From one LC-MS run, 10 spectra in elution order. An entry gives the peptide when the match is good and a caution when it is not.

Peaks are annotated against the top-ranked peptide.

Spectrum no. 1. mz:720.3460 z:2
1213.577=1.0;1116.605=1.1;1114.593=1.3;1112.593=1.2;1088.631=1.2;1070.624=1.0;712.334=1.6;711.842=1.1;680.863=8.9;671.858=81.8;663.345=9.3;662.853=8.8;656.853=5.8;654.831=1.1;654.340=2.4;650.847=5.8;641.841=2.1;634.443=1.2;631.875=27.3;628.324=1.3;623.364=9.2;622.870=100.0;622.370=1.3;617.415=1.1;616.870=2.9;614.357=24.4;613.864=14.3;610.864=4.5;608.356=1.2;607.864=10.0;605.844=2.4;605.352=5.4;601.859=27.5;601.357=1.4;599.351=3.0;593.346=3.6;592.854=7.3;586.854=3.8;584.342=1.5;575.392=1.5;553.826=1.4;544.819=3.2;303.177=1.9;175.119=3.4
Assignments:
175.12 → y1
303.18 → y2
617.42 → b2
711.84 → precursor-NH3++
Putative peptide: [TMTpro]-RRS[Phospho]VSS[Phospho]QR
Chance of being right: 35%
Other candidates: [TMTpro]-RRSVS[Phospho]S[Phospho]QR, 30%; [TMTpro]-RRS[Phospho]VS[Phospho]SQR, 25%
Same sequence; the site is what is uncertain.
Protein's organism: Homo sapiens

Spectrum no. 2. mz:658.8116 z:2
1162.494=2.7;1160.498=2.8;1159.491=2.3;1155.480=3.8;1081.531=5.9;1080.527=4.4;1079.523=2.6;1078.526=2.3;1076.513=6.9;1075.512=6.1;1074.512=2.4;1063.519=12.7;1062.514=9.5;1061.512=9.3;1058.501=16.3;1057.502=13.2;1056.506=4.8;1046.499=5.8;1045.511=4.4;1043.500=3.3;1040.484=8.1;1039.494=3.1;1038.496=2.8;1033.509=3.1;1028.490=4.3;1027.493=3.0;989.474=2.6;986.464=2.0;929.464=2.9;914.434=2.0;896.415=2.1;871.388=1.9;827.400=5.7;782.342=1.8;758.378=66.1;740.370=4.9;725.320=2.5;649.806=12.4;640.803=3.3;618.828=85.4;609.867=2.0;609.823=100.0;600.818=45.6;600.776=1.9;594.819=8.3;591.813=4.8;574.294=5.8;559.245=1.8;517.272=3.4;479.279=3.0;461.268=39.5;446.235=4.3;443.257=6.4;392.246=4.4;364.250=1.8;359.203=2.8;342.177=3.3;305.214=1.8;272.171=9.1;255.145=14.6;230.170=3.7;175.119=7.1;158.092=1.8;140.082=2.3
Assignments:
158.09 → y1-NH3
175.12 → y1
255.15 → y2-NH3
272.17 → y2
305.21 → whole tag
342.18 → y3-NH3
359.20 → y3
364.25 → a1
392.25 → b1
446.24 → y4
461.27 → b2-H3PO4
517.27 → y5
559.25 → b2
574.29 → y6
609.82 → precursor-H3PO4++
649.81 → precursor-H2O++
725.32 → b4-H2O
740.37 → y8-H2O
758.38 → y8
782.34 → b5-H2O
827.40 → y9-H3PO4
871.39 → b6
Putative peptide: [TMTpro]-SS[Phospho]PSGASSPR
Chance of being right: 99%
Chemical formula: C44[13C]7H87N14[15N]2O22P | Precursor error: -0.6 ppm | Share of listed intensity explained: 48% | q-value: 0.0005 | Protein's organism: Homo sapiens | Residues whose order the peaks leave open: P3-S4

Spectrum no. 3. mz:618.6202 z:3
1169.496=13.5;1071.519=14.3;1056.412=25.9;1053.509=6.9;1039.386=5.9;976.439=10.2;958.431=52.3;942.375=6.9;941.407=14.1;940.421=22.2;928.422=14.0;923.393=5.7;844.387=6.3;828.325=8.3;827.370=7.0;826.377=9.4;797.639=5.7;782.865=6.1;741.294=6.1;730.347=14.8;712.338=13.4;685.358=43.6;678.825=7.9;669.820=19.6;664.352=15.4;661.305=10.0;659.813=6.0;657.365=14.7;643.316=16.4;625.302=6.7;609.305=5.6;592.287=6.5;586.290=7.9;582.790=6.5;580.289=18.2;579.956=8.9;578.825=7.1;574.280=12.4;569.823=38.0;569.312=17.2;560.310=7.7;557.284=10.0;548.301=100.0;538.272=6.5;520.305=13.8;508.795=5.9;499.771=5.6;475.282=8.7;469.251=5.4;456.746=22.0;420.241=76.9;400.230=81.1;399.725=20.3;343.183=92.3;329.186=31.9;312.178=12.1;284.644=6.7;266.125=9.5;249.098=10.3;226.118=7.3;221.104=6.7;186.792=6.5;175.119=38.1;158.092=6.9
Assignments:
158.09 → y1-NH3
175.12 → y1
226.12 → int(PQ)
266.13 → int(QH)
343.18 → b3++
399.73 → b4++
400.23 → y3
420.24 → b1
456.75 → b5++
469.25 → y4-H3PO4
520.31 → a2
548.30 → b2
557.28 → b7++
592.29 → b8-NH3++
643.32 → y6-H3PO4
657.37 → a3
678.83 → b10-H3PO4++
685.36 → b3
730.35 → y7-H3PO4
741.29 → y6
828.33 → y7
844.39 → y8-H3PO4
942.38 → y8
958.43 → y9-H3PO4
1039.39 → y9-NH3
1056.41 → y9
1071.52 → y10-H3PO4
1169.50 → y10
Putative peptide: [TMTpro]-DQHLNNSSSS[Phospho]PQR
Chance of being right: 95%
Chemical formula: C65[13C]7H118N23[15N]2O30P | Precursor error: -0.1 ppm | Share of listed intensity explained: 64% | Protein's organism: Homo sapiens | Residues whose order the peaks leave open: S8-S10, P11-Q12

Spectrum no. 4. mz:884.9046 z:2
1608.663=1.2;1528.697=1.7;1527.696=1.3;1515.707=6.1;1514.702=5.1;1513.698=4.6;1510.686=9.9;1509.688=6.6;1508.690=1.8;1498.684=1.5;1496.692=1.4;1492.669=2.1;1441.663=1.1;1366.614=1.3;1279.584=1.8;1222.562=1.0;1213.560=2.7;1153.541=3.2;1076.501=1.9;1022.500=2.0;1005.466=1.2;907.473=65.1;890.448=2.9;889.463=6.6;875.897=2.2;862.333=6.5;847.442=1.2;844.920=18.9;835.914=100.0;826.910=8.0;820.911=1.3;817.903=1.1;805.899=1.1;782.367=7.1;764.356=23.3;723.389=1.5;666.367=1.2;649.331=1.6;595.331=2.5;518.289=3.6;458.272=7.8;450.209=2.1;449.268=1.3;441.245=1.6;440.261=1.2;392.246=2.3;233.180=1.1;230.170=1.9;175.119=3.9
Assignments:
175.12 → y1
392.25 → b1
440.26 → y4-H2O
441.25 → y4-NH3
449.27 → b2
450.21 → int(PSGAH)
458.27 → y4
518.29 → b3-H3PO4
595.33 → y5
649.33 → b4-H3PO4
666.37 → y6
723.39 → y7
764.36 → b5-H3PO4
835.91 → precursor-H3PO4++
862.33 → b5
875.90 → precursor-H2O++
889.46 → y9-H2O
890.45 → y9-NH3
907.47 → y9
1005.47 → b8-H3PO4
1022.50 → y10
1076.50 → b9-H3PO4
1153.54 → y11
1213.56 → b10-H3PO4
1222.56 → y12-H3PO4
1279.58 → y13-H3PO4
Putative peptide: [TMTpro]-SGS[Phospho]MDPSGAHPSVR
Chance of being right: 99%
Chemical formula: C63[13C]7H115N20[15N]2O27PS | Precursor error: +0.6 ppm | Share of listed intensity explained: 74% | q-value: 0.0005 | Protein's organism: Homo sapiens | Residues whose order the peaks leave open: P6-S7, P11-V13

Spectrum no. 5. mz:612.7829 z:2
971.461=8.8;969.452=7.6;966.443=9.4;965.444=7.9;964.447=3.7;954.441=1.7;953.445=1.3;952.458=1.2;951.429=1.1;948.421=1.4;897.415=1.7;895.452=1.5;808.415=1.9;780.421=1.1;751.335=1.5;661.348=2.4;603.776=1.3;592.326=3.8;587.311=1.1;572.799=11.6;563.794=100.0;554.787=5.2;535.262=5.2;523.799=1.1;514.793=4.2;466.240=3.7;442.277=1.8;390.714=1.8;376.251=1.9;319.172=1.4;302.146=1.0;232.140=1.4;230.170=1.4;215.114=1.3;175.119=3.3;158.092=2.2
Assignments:
158.09 → y1-NH3
175.12 → y1
215.11 → y2-NH3
232.14 → y2
302.15 → y3-NH3
319.17 → y3
376.25 → b1
466.24 → y4
535.26 → y5-H3PO4
563.79 → precursor-H3PO4++
592.33 → b3
603.78 → precursor-H2O++
661.35 → b4-H3PO4
751.34 → y7-H3PO4
808.42 → b5-H3PO4
895.45 → b6-H3PO4
Putative peptide: [TMTpro]-ATDS[Phospho]FSGR
Chance of being right: 99%
Chemical formula: C42[13C]7H79N12[15N]2O20P | Precursor error: +0.3 ppm | Share of listed intensity explained: 64% | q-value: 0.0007 | Protein's organism: Homo sapiens | Residues whose order the peaks leave open: T2-D3

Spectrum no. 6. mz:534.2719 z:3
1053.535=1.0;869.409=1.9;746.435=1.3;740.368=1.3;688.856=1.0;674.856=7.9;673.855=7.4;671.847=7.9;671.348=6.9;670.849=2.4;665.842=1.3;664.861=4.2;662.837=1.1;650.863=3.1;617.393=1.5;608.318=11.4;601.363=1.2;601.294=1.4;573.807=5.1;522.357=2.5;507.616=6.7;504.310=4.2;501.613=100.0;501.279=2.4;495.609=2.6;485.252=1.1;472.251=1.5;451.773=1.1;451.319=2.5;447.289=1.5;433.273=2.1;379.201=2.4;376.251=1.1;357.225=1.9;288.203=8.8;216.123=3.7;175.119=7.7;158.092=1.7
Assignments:
158.09 → y1-NH3
175.12 → y1
288.20 → y2
357.23 → y3-H3PO4
379.20 → y6-H3PO4++
433.27 → b1
451.77 → b5++
472.25 → y4-H3PO4
501.61 → precursor-H3PO4+++
504.31 → b2
573.81 → b7++
601.29 → y5-H3PO4
608.32 → b8-H3PO4++
617.39 → b3
664.86 → b9-H3PO4++
746.44 → b4
Putative peptide: [TMTpro]-QALEREDS[Phospho]IR
Chance of being right: 99%
Chemical formula: C57[13C]7H111N18[15N]2O25P | Precursor error: -0.2 ppm | Share of listed intensity explained: 70% | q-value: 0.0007 | Protein's organism: Homo sapiens | Residues whose order the peaks leave open: E6-D7

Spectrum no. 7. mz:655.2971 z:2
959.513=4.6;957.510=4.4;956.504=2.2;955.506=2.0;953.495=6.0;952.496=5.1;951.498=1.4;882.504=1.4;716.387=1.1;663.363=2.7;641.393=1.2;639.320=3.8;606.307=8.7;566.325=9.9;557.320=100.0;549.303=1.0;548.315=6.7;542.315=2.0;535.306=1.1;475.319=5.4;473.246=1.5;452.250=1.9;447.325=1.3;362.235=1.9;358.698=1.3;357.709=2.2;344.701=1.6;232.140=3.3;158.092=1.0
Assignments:
158.09 → y1-NH3
232.14 → y2
362.24 → b1
447.33 → a2
473.25 → y5-H3PO4
475.32 → b2
606.31 → precursor-H3PO4++
641.39 → b4-H3PO4
Putative peptide: [TMTpro]-GLPS[Phospho]TAS[Phospho]GR
Chance of being right: 60%
Other candidates: [TMTpro]-GLPS[Phospho]T[Phospho]ASGR, 25%
Same sequence; the site is what is uncertain.
Protein's organism: Homo sapiens

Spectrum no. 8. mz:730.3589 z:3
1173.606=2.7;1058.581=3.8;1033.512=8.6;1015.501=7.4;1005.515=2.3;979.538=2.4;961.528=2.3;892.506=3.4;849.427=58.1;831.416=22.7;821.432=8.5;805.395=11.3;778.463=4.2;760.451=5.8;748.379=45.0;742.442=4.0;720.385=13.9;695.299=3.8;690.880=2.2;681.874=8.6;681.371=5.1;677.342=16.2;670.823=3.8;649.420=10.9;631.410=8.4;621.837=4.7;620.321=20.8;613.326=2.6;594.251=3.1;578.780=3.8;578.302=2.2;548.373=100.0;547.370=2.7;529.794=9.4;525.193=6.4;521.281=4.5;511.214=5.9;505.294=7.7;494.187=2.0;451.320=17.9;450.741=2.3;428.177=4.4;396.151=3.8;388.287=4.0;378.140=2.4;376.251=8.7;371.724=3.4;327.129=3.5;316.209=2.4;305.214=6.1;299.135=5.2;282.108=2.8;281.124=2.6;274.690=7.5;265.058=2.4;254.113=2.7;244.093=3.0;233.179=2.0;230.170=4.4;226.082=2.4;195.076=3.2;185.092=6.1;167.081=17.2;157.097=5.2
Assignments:
157.10 → int(PS-CO)
167.08 → int(PS-H2O)
185.09 → int(PS)
226.08 → int(NE-H2O)
244.09 → int(NE)
265.06 → int(PS[Phospho])
274.69 → y2++
305.21 → whole tag
316.21 → y3-H2O++
376.25 → b1
451.32 → y1
505.29 → b2
529.79 → y7-H3PO4++
548.37 → y2
578.78 → y7++
620.32 → b3
621.84 → y9-H3PO4++
631.41 → y3-H2O
649.42 → y3
670.82 → y9++
677.34 → b4
720.39 → a5
748.38 → b5
760.45 → y4-H2O
778.46 → y4
821.43 → a6
831.42 → b6-H2O
849.43 → b6
892.51 → y5
961.53 → y6-H3PO4
1005.52 → a8
1015.50 → b8-H2O
1033.51 → b8
1058.58 → y7-H3PO4
Putative peptide: [TMTpro]-AEDGATPSPS[Phospho]NETPK[TMTpro]
Chance of being right: 95%
Chemical formula: C77[13C]14H148N19[15N]4O36P | Precursor error: +0.1 ppm | Share of listed intensity explained: 79% | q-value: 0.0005 | Protein's organism: Homo sapiens | Residues whose order the peaks leave open: P7-S8, P9-S10

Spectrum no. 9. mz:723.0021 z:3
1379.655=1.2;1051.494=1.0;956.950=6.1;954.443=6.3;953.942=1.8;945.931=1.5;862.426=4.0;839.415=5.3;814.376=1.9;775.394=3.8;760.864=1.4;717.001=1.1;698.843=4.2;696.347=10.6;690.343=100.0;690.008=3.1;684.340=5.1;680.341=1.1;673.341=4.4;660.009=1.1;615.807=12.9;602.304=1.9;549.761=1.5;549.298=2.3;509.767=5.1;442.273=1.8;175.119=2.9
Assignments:
175.12 → y1
442.27 → b1
509.77 → y9++
549.30 → y5
602.30 → b2
615.81 → y11++
673.34 → b3
690.34 → precursor-H3PO4+++
696.35 → b10-H3PO4++
698.84 → y13-H3PO4++
717.00 → precursor-H2O+++
760.86 → b11-H3PO4++
775.39 → y7
814.38 → y15-H3PO4++
839.42 → b5-H3PO4
862.43 → y8
1051.49 → b7-H3PO4
Putative peptide: [TMTpro]-HC[Carbamidomethyl]APS[Phospho]PDRSPELSSSR
Chance of being right: 99%
Chemical formula: C79[13C]7H141N26[15N]2O33PS | Precursor error: -0.2 ppm | Share of listed intensity explained: 85% | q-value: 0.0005 | Protein's organism: Homo sapiens | Residues whose order the peaks leave open: P4-S5, P6-D7, P10-E11, L12-S15

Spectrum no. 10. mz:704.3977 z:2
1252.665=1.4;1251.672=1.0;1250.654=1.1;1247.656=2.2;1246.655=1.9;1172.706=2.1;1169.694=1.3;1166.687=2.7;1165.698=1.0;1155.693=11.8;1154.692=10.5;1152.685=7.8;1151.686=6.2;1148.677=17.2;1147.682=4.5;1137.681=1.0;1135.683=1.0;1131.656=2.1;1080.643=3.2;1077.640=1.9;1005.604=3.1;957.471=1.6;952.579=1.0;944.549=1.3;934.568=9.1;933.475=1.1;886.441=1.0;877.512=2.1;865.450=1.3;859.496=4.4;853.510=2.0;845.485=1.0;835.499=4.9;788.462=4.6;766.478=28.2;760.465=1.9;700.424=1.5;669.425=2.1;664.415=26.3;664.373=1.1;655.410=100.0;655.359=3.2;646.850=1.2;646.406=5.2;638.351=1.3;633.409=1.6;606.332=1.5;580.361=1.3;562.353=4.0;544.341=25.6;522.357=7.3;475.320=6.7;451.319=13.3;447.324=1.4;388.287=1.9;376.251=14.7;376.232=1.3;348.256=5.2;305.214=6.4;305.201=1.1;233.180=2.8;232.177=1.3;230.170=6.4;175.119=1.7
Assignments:
305.21 → whole tag
348.26 → a1
376.25 → b1
447.32 → a2
451.32 → y1
475.32 → b2
522.36 → y2
544.34 → b3-H3PO4
655.41 → precursor-H3PO4++
669.43 → y3
766.48 → y4
788.46 → b5-H3PO4
835.50 → y5-H3PO4
859.50 → b6-H3PO4
886.44 → b5
933.48 → y5
934.57 → y6-H3PO4
957.47 → b6
Putative peptide: [TMTpro]-AVS[Phospho]PFAK[TMTpro]
Chance of being right: 99%
Chemical formula: C50[13C]14H105N10[15N]4O18P | Precursor error: -0.8 ppm | Share of listed intensity explained: 60% | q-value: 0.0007 | Protein's organism: Homo sapiens | Residues whose order the peaks leave open: none

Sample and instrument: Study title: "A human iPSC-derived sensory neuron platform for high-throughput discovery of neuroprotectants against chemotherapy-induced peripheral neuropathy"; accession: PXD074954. Sample source (organism): Homo sapiens. Conditions of this sample: run type: fraction series; extract: Fe-NTA phosphopeptide enrichment; fraction: 19. The proteins were cleaved with trypsin. Acquisition details: instrument Orbitrap Ascend, fragmentation HCD.